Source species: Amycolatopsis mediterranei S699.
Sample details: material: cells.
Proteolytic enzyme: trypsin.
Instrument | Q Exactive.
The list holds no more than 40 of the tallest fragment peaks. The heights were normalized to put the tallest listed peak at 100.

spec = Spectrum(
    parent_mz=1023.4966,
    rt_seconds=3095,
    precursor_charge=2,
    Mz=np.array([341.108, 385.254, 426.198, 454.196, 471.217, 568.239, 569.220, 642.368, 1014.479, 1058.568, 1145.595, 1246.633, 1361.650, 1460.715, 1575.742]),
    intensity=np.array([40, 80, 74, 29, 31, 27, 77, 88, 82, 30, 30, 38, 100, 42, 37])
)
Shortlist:
1. QGDGLDVDTSSTLDWAPLR | 90%
Elemental formula: C87H136N24O33
Calculated monoisotopic mass: 2044.9702 Da
Share of listed intensity explained: 91%
Protein match: Ribonucleoside-diphosphate reductase (RAM_14635, A0A9R0U8C9)
Species: Amycolatopsis mediterranei
Stretches of unproven order: Q1-L5, S11-D14, W15-A16, P17-R19
Ion assignments: 341.108 = b4-NH3, 385.254 = y3, 454.196 = b5-NH3, 471.217 = b5, 568.239 = b6-H2O, 569.220 = b6-NH3, 642.368 = y5, 1014.479 = precursor-H2O++, 1058.568 = y9, 1145.595 = y10, 1246.633 = y11, 1361.650 = y12, 1460.715 = y13, 1575.742 = y14